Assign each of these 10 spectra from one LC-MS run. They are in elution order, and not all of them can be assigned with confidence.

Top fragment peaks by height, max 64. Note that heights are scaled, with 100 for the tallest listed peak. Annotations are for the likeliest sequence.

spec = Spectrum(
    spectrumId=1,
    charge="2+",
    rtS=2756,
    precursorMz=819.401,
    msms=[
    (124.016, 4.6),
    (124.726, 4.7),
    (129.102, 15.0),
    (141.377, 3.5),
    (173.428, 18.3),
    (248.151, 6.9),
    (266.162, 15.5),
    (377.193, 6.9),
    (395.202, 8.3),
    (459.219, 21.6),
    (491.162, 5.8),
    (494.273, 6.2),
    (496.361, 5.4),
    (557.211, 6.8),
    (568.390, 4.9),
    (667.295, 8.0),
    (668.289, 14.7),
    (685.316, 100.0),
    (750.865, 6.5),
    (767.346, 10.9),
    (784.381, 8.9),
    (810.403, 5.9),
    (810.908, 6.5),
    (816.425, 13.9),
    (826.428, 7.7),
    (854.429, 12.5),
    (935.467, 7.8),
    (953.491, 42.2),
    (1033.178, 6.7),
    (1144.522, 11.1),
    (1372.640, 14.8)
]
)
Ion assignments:
129.10,y1-18
248.15,b2-18
266.16,b2
377.19,b3-18
395.20,b3
459.22,y4
494.27,b4
667.30,y6-18
668.29,y6-17
685.32,y6
750.87,y13^2
767.35,y7-17
784.38,y7
810.40,prec-18^2
810.91,prec-18^2 13C
826.43,a7
854.43,b7
935.47,b8-18
953.49,b8
1144.52,y10
1372.64,y12
Proposed peptide: HKEVSC[Carbamidomethyl]LVPESN[Ammonia-loss]QK
Conf.: 0.50
Other candidates: HKEVSC[Carbamidomethyl]LVPESNQ[Ammonia-loss]K, 0.25; other, 0.25
The site of the modification is ambiguous.
Observed mass: 1636.787 Da

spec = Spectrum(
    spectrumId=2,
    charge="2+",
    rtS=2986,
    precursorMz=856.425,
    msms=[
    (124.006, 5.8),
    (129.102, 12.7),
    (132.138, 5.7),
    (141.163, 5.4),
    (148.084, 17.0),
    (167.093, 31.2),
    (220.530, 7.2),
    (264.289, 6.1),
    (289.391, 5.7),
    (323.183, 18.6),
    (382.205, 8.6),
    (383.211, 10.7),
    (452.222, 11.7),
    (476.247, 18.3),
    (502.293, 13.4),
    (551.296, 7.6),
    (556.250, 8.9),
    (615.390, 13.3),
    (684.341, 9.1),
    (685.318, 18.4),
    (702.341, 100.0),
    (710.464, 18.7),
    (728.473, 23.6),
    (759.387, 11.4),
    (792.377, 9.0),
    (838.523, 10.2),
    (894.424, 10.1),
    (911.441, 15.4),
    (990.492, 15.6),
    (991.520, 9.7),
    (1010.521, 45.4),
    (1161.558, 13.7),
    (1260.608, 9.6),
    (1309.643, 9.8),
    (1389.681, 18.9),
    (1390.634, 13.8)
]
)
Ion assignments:
129.10,y1-18
167.09,a1
323.18,b2
452.22,b3
476.25,y4
551.30,b4
684.34,y6-18
685.32,y6-17
702.34,y6
759.39,y13^2
894.42,b7-17
911.44,b7
1010.52,b8
1161.56,y10
1389.68,y12
Proposed peptide: [Carbamidomethyl]-HKEVSC[Carbamidomethyl]LVPESNQK
Conf.: 0.90
Other candidates: none
Formula: C71H118N22O25S; Source protein: S-adenosylmethionine-dependent nucleotide dehydratase RSAD2 (RSAD2, Q8WXG1); Position in protein: 283-296; Observed mass: 1710.835 Da

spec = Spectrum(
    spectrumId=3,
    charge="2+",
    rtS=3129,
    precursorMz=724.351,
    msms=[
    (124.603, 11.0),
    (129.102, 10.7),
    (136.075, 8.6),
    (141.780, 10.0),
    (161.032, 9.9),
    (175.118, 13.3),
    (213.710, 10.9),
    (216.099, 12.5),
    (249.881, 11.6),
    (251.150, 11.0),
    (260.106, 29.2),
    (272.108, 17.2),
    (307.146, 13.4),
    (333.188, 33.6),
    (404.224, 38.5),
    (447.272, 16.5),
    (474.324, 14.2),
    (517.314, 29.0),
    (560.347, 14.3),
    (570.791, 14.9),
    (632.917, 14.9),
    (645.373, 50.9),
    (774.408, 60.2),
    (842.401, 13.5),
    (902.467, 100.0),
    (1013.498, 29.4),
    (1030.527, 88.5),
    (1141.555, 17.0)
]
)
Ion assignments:
175.12,y1
260.11,int. MQ
272.11,b3-18
333.19,y3
404.22,y4
517.31,y5
570.79,y10-18^2
645.37,y6
774.41,y7
902.47,y8
1013.50,y9-17
1030.53,y9
1141.56,y10-17
Proposed peptide: ASMQQQQ[Deamidated]QLASAR
Conf.: 0.95
Other candidates: ASMQQQQQ[Deamidated]LASAR, 0.05
The site of the modification is ambiguous.
Formula: C57H98N20O22S; Source protein: Chromatin target of PRMT1 protein (CHTOP, Q9Y3Y2); Position in protein: 39-51; Observed mass: 1446.687 Da

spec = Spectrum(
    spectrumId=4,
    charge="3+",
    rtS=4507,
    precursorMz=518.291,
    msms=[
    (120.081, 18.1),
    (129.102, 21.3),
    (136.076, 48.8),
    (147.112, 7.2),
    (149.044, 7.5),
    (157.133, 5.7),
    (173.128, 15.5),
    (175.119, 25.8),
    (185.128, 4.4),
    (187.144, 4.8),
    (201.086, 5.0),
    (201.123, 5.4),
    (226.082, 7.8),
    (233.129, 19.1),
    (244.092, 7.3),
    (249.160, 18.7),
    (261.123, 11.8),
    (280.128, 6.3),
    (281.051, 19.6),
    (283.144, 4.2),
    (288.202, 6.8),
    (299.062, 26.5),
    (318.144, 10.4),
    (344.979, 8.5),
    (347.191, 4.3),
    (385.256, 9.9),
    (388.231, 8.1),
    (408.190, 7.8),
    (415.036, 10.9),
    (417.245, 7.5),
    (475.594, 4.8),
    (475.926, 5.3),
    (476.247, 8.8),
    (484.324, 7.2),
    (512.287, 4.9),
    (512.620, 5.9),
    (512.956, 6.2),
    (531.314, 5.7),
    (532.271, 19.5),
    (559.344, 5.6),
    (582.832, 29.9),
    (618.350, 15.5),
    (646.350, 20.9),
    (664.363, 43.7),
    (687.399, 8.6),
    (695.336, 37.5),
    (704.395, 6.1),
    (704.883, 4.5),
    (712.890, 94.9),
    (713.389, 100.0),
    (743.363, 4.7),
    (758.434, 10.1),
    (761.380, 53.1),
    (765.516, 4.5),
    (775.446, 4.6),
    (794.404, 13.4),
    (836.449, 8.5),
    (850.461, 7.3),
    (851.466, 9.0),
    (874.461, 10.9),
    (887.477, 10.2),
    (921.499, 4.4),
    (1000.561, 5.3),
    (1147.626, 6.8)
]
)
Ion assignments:
120.08,imm F
136.08,imm Y
175.12,y1
201.09,int. EA
233.13,int. PY-28
261.12,int. PY
288.20,y2
385.26,y3
388.23,y6^2
408.19,int. PYF
475.59,y11^3
475.93,y11^3 13C
512.29,prec-18^3
512.62,prec-17^3
512.96,prec-17^3 13C
582.83,y9^2
664.36,y10^2
687.40,y5-17
712.89,y11^2
713.39,y11^2 13C
758.43,y6-17
761.38,b6-17
887.48,y7-17
1000.56,y8-17
1147.63,y9-17
Proposed peptide: KPYFLEAYRPIR
Conf.: 0.99
Other candidates: none
Formula: C75H113N19O17; Source protein: Transitional endoplasmic reticulum ATPase (VCP, P55072); Position in protein: 136-147; Observed mass: 1551.851 Da

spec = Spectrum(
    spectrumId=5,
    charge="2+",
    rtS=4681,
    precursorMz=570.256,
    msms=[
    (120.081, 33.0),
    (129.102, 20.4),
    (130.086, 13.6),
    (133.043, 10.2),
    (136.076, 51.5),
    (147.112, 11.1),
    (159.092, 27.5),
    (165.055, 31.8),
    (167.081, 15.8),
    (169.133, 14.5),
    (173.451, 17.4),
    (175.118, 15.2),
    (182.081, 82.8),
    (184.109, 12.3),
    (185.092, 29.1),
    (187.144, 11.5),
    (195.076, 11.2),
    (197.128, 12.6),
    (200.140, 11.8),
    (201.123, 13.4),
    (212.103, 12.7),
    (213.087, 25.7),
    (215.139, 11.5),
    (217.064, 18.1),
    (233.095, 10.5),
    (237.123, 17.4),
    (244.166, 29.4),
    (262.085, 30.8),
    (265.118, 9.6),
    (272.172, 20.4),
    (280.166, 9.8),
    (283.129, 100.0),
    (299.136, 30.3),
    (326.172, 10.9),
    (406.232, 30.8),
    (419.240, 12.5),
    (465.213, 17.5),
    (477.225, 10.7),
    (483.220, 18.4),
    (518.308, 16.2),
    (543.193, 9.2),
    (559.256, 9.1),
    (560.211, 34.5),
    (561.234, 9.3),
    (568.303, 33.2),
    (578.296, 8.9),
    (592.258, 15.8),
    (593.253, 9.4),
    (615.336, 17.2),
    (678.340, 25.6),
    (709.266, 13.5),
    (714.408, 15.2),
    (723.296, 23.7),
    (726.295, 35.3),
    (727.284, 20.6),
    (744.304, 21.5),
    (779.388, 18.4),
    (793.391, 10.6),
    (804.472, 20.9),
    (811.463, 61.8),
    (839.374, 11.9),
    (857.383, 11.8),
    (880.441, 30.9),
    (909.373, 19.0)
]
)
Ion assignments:
136.08,imm Y
182.08,y1
262.09,b2
265.12,y2-18
283.13,y2
299.14,int. PNS
483.22,int. PNSPS
560.21,b5
726.30,b7-18
744.30,b7
839.37,b8-18
857.38,b8
Proposed peptide: M[Oxidation]NPNSPSITY
Conf.: 0.99
Other candidates: none
Formula: C48H74N12O18S; Source protein: Enhancer of rudimentary homolog (ERH, P84090); Position in protein: 43-52; Observed mass: 1138.497 Da

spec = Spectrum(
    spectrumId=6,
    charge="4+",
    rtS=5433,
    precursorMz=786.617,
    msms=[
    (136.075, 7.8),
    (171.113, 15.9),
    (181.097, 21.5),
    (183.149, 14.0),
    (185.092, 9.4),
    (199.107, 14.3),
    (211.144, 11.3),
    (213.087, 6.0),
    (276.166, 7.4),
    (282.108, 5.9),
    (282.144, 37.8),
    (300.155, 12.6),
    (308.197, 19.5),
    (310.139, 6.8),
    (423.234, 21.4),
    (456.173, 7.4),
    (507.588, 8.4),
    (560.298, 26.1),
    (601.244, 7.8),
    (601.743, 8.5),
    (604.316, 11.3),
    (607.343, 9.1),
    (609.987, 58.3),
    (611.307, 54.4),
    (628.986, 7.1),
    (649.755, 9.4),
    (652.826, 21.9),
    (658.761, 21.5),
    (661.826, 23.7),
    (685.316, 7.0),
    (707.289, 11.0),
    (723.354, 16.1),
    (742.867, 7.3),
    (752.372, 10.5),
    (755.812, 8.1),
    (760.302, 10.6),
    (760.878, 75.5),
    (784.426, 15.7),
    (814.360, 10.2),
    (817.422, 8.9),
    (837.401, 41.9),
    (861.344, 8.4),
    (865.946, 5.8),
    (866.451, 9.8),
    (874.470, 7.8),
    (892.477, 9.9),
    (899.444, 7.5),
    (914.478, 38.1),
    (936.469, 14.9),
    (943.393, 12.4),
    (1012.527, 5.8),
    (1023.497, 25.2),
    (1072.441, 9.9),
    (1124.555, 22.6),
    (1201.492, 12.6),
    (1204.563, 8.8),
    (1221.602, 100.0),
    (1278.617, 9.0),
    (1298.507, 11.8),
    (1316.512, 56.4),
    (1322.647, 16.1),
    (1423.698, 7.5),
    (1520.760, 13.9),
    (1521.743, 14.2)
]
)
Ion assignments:
136.08,imm Y
171.11,int. PT-28
181.10,int. PT-18
183.15,int. PL-28
185.09,int. PD-28
199.11,int. PT
211.14,int. PL
213.09,int. PD
276.17,y2
282.14,int. PTT-18
300.16,int. PTT
308.20,int. PPL
310.14,int. DPP
423.23,y3
456.17,b4
507.59,y13^3
560.30,y4
601.24,b10^2
601.74,b10^2 13C
607.34,int. PPLPTT
609.99,y16^3
611.31,y10^2
649.76,b11-18^2
652.83,y11-18^2
658.76,b11^2
661.83,y11^2
685.32,b6
707.29,b12^2
723.35,y5
752.37,y13-17^2
755.81,b13^2
760.88,y13^2
814.36,b7
817.42,y14^2
837.40,y6
865.95,y15^2
866.45,y15^2 13C
914.48,y16^2
936.47,y7
943.39,b8
1023.50,y8
1072.44,b9
1124.56,y9
1201.49,b10
1204.56,y10-17
1221.60,y10
1298.51,b11-18
1316.51,b11
1322.65,y11
1423.70,y12
1520.76,y13
Proposed peptide: [Carbamidomethyl]-GPDETKEEEEDPPLPTTPTSVNYHFTR
Conf.: 0.65
Other candidates: other, 0.35
Observed mass: 3142.439 Da

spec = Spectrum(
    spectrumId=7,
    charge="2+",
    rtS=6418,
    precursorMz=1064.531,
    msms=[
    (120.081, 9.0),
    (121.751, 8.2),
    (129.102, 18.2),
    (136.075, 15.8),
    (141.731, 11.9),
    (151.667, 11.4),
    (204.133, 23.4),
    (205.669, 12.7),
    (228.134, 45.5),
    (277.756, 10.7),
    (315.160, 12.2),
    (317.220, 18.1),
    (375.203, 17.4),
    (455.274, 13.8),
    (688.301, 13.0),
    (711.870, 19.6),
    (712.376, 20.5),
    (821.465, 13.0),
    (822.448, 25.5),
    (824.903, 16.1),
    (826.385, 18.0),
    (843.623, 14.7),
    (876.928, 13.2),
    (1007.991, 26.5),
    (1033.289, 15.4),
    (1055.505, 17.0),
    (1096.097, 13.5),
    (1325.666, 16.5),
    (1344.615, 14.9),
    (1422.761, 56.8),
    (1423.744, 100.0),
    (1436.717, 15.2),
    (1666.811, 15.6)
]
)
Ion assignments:
120.08,imm F
129.10,y1-18
136.08,imm Y
204.13,y2
228.13,b2
317.22,y3
375.20,b3
688.30,b7-17
711.87,y12^2
712.38,y12^2 13C
822.45,y7
824.90,y15-17^2
876.93,y16^2
1055.51,prec-17^2
1325.67,y11
1422.76,y12
Proposed peptide: INFSGGEPFLQDRGEYLGK via the M+1 peak
Conf.: 0.90
Other candidates: none
Formula: C96H143N25O30; Source protein: S-adenosylmethionine-dependent nucleotide dehydratase RSAD2 (RSAD2, Q8WXG1); Position in protein: 120-138; Observed mass: 2127.047 Da (M+1 peak)

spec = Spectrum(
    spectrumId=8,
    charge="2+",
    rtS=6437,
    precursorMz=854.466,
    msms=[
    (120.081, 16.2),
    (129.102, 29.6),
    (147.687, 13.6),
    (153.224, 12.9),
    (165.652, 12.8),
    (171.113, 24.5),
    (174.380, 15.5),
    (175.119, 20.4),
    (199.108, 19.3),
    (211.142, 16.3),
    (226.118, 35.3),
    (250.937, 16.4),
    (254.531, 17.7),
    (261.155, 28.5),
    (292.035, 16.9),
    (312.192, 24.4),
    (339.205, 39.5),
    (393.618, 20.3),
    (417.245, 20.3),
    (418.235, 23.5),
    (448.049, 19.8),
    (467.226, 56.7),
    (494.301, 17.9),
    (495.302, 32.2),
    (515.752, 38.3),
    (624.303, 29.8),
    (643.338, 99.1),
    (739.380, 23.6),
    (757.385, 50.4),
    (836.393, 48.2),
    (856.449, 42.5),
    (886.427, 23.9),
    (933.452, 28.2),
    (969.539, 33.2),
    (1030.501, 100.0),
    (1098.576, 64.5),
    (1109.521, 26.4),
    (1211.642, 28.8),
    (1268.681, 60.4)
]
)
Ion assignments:
129.10,y1-18
171.11,a2
199.11,b2
312.19,b3
339.21,int. PLQ
418.24,y4
643.34,y6
739.38,y7-18
757.39,y7
856.45,y8
969.54,y9
1098.58,y10
1211.64,y11
1268.68,y12
Proposed peptide: TPLQGLEIVNPQAAEK
Conf.: 0.99
Other candidates: none
Formula: C75H126N20O25; Source protein: U4/U6 small nuclear ribonucleoprotein Prp31 (PRPF31, Q8WWY3); Position in protein: 455-470; Observed mass: 1706.917 Da

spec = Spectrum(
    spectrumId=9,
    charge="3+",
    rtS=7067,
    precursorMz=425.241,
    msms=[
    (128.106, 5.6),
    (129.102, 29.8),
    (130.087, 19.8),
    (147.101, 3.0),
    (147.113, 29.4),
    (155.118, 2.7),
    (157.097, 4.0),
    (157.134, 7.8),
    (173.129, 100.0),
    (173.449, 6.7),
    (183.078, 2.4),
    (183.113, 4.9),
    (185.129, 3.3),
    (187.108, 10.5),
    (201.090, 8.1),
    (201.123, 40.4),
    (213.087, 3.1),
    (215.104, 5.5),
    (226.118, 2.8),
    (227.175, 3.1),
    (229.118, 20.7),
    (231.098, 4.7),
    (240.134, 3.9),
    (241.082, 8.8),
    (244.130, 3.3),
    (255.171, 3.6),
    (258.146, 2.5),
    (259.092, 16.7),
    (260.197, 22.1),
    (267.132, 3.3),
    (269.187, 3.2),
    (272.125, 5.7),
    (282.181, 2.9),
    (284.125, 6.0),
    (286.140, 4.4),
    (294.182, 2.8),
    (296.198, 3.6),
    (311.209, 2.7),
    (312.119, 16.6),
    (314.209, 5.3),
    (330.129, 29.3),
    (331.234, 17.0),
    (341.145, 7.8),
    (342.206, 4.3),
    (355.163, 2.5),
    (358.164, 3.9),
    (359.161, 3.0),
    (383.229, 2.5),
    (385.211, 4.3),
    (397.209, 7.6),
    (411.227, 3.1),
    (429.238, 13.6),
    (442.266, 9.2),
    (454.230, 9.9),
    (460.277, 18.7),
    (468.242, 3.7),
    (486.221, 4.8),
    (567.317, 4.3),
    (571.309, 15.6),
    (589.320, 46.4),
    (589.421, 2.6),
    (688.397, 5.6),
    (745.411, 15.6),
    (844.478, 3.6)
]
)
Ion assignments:
129.10,y1-18
130.09,y1-17
147.11,y1
157.10,int. VG
157.13,int. AI-28
173.13,a2
183.11,b2-18
185.13,int. AI
187.11,int. DV-28
201.12,b2
215.10,int. DV
227.18,int. IL
229.12,int. LD
231.10,int. EE-28
241.08,int. EE-18
259.09,int. EE
260.20,y2
272.13,int. DVG
286.14,int. GVE
296.20,b3-18
312.12,int. EEA-18
314.21,b3
330.13,int. EEA
331.23,y3
342.21,int. ILD
358.16,int. VEE
385.21,int. LDVG
411.23,b4-18
429.24,b4
442.27,y4-18
460.28,y4
567.32,b6-18
571.31,y5-18
589.32,y5
745.41,y7
844.48,y8
Proposed peptide: SILDVGVEEAIK via the M+1 peak
Conf.: 0.99
Other candidates: none
Formula: C56H97N13O20; Source protein: S-adenosylmethionine-dependent nucleotide dehydratase RSAD2 (RSAD2, Q8WXG1); Position in protein: 323-334; Observed mass: 1272.701 Da (M+1 peak)

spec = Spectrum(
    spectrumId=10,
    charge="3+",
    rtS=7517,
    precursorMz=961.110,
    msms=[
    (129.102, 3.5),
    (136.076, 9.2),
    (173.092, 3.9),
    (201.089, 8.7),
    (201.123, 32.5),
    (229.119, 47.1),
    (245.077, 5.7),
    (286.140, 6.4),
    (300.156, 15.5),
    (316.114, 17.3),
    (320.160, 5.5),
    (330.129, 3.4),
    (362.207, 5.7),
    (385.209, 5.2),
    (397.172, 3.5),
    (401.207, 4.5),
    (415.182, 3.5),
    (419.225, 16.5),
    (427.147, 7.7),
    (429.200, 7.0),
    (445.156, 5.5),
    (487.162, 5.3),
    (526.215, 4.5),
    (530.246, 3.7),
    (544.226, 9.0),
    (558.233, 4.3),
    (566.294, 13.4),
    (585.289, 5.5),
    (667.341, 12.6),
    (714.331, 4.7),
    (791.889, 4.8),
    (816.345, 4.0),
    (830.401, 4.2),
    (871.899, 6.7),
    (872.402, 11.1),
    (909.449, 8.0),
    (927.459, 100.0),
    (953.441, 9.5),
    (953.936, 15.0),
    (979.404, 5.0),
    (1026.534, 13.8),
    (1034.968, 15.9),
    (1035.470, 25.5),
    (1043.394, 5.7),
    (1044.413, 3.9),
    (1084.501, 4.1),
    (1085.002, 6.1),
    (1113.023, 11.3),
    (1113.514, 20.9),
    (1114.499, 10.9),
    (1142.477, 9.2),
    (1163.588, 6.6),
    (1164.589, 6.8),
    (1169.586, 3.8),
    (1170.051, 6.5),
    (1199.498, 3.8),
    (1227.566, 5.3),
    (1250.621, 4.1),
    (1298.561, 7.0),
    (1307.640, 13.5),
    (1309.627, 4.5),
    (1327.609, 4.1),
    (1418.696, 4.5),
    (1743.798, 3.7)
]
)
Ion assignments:
201.12,a2
229.12,b2
585.29,b5
872.40,b8
1142.48,y9
1199.50,y10
1298.56,y11
1309.63,b13
Proposed peptide: VEVEQGETSVPPGSALVGPSC[Carbamidomethyl]VM[Oxidation]DDFR via the M+3 peak
Conf.: 0.45
Other candidates: QEPKDEKGDGASTAEEGPQPAPEQEEK, 0.10; other, 0.45
Different peptides fit this precursor.
Observed mass: 2880.308 Da (M+3 peak)

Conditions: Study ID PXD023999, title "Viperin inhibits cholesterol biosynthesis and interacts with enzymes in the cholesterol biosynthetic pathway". The sample was sourced from Homo sapiens. HEK293T lysates immunoprecipitated with anti-FLAG M2 magnetic beads; on-bead reduction, chloroacetamide alkylation and trypsin digestion; C18 desalting; nano-LC on a 50 cm PepMap C18 column over 180 min; Orbitrap Fusion, data-dependent CID, Top speed. The enzyme used for digestion was trypsin. Fragment spectra were generated by HCD and measured on Orbitrap Fusion.